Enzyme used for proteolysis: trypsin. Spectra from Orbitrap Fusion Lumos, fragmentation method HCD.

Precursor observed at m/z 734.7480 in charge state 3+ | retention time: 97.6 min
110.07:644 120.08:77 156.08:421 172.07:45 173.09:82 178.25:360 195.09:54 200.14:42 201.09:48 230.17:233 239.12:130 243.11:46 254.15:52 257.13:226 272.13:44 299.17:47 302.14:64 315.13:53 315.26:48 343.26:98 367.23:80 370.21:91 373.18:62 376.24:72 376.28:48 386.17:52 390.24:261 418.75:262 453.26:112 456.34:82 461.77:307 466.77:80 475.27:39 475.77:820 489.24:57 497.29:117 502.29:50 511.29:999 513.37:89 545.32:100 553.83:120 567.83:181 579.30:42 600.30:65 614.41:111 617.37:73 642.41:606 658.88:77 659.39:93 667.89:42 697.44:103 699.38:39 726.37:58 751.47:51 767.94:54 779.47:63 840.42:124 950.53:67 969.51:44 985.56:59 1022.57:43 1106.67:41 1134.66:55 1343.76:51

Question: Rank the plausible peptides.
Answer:
1. (+229.16)-LIGEHGNAIVTAEANILTH (prob. 99%)

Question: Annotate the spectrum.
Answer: 110.07 immonium H | 156.08 y1 | 172.07 int. GN | 173.09 int. TA | 195.09 int. HG | 201.09 int. AE | 230.17 intact tag | 239.12 y2-H2O | 243.11 int. GNA | 257.13 y2 | 272.13 int. AEA | 299.17 y5²⁺ | 302.14 int. TAE | 315.13 int. EAN | 315.26 a1 | 343.26 b1 | 370.21 y3 | 373.18 int. TAEA | 386.17 int. AEAN | 390.24 b5²⁺ | 418.75 b6²⁺ | 456.34 b2 | 466.77 b7-H2O²⁺ | 475.77 b7²⁺ | 502.29 b8-H2O²⁺ | 511.29 b8²⁺ | 513.37 b3 | 567.83 b9²⁺ | 614.41 a4 | 617.37 b10²⁺ | 642.41 b4 | 658.88 b11-H2O²⁺ | 659.39 b11-H2O²⁺ M+1 | 667.89 b11²⁺ | 751.47 a5 | 767.94 b13²⁺ | 779.47 b5 | 950.53 b7 | 969.51 y9 | 1106.67 a9 | 1134.66 b9

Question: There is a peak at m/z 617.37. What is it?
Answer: That's b10²⁺ at m/z 617.37, in other words the first 10 residues (LIGEHGNAIV), charge 2+.